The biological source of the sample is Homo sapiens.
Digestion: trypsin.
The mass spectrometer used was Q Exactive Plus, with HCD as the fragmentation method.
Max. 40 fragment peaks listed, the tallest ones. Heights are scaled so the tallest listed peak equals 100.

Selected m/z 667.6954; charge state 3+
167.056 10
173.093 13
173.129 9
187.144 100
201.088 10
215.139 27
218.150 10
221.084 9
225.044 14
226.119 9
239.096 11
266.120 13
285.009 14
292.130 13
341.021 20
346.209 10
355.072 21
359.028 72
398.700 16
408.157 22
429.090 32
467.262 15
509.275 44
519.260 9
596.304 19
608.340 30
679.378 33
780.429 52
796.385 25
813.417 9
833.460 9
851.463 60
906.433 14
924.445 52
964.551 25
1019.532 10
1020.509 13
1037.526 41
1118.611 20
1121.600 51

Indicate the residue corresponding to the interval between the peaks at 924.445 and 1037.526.
A gap of 113.081 fits leucine or isoleucine (L/I), residue mass 113.084.

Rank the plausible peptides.
[Gln->pyro-Glu]-QLK[GG]EAEQILATAVYQAK 0.99

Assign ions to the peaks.
851.463: y8; 924.445: b7; 780.429: y7; 509.275: y4; 1037.526: b8; 679.378: y6; 608.340: y5; 796.385: b6; 964.551: y9; 596.304: b4; 398.700: b6²⁺; 467.262: b3; 906.433: b7-H2O; 292.130: internal YQ; 173.093: internal AT; 1020.509: b8-NH3; 218.150: y2; 201.088: internal EA; 346.209: y3; 519.260: b8²⁺; 833.460: y8-H2O